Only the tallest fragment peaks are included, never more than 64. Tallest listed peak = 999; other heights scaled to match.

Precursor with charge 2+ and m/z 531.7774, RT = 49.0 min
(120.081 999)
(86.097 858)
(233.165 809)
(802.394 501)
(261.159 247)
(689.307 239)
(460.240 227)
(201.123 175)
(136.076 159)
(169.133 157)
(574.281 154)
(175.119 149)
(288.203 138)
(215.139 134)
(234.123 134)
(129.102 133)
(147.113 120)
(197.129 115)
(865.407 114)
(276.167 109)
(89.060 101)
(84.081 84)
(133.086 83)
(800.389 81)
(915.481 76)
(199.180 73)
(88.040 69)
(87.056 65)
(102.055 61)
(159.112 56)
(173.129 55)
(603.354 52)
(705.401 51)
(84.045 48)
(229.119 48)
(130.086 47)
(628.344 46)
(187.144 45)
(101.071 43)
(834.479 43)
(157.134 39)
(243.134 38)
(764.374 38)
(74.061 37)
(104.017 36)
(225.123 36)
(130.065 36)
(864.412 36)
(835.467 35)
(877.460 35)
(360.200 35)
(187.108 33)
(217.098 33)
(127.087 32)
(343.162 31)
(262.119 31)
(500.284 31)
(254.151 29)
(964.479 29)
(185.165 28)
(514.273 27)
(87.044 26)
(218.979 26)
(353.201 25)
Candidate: FLIDNPSEK (confidence 0.99)
PTMs: none
Elemental formula: C48H75N11O16
Monoisotopic mass: 1061.5393 Da
Error: +0.9 ppm
From protein: Cleavage and polyadenylation specificity factor subunit 2 (CPSF2, Q9P2I0)
Position in protein: 367-375
Species: Homo sapiens
Order not fixed by the main ion series: P6-E8
Ion assignments: 120.081 is immonium F, 86.097 is immonium L/I, 233.165 is a2, 802.394 is y7, 261.159 is b2, 689.307 is y6, 460.240 is y4, 201.123 is ID-CO internal, 574.281 is y5, 129.102 is y1-H2O, 147.113 is y1, 84.081 is immonium K-NH3, 915.481 is y8, 88.040 is immonium D, 87.056 is immonium N, 102.055 is immonium E, 84.045 is immonium E-H2O, 229.119 is ID internal, 130.086 is y1-NH3, 343.162 is IDN internal

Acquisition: Species of origin: Homo sapiens. Digestion was done with trypsin. MS/MS on Q Exactive HF, fragmentation by HCD.